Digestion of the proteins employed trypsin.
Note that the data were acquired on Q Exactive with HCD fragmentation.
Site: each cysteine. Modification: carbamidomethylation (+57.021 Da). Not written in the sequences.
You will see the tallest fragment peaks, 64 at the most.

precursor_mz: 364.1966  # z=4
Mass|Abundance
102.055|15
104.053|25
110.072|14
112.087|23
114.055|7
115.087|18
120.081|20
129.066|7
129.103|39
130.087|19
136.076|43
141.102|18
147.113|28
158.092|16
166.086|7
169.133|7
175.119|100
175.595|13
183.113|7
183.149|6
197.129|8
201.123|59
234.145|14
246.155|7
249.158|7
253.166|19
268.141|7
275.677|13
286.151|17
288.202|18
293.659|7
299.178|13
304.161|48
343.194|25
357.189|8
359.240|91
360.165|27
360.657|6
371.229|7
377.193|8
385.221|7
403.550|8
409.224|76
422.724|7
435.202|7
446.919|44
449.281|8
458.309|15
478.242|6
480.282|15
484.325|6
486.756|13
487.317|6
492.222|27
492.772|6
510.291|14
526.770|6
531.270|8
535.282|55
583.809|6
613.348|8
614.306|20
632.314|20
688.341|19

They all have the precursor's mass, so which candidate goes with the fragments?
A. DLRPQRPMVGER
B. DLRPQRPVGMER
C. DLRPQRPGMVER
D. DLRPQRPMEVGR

Pick B, DLRPQRPVGMER. Matched b and y ion counts: 10 for A, 13 for B, 10 for C and 9 for D.

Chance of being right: 90%
Peak assignments: Imm-E 102.055, Imm-M 104.053, Imm-R-NH3 112.087, y1-NH3+ 158.092, internal PV-CO 169.133, y1+ 175.119, internal PV 197.129, a2+ 201.123, y2-H2O+ 286.151, y2+ 304.161, y9+++ 357.189, b3+ 385.221, y10+++ 409.224, y7++ 422.724, y3+ 435.202, y11+++ 446.919, y8-NH3++ 478.242, y8++ 486.756, y4+ 492.222, b9++ 510.291, y9-NH3++ 526.770, y9++ 535.282, y6+ 688.341